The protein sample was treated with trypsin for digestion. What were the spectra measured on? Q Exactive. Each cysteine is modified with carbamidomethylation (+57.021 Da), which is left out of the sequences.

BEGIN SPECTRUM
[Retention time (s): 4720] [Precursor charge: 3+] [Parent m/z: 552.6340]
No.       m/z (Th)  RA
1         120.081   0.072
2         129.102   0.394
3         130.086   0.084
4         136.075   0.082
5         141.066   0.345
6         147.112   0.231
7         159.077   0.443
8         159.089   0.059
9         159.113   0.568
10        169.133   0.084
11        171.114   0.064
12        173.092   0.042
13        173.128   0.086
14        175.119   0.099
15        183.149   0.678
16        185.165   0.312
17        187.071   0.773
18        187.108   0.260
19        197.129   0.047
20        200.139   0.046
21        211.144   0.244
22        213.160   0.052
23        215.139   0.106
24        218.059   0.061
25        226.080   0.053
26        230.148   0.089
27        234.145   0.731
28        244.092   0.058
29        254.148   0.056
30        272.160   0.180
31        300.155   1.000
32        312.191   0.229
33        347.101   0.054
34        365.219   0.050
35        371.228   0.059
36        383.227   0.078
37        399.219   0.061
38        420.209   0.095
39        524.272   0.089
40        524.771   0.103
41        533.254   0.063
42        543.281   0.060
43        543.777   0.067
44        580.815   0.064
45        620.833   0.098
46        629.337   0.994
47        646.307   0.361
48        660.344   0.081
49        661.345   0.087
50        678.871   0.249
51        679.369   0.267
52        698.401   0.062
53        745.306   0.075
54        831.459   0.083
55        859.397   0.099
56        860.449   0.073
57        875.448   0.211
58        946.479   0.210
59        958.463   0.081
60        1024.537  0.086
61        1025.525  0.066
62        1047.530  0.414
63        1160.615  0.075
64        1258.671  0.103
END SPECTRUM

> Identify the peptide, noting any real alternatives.
GEIVPITATKPEADSK (prob. 0.99)

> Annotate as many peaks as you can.
300.16: b3
629.34: y12(2+)
187.07: b2
234.15: y2
183.15: int PI-28
159.08: a2
1047.53: y10
129.10: y1-18
646.31: y6
185.17: int IV-28
679.37: y13(2+) 13C
678.87: y13(2+)
211.14: int PI
147.11: y1
312.19: int PIT
875.45: y8
946.48: y9
272.16: a3
215.14: int IT
524.77: y10(2+) 13C
420.21: y4
524.27: y10(2+)
230.15: int TK
130.09: y1-17
169.13: int VP-28
383.23: int PITA
1160.62: y11
580.82: y11(2+)
399.22: b4
371.23: a4
213.16: int IV
197.13: int VP
173.09: int TA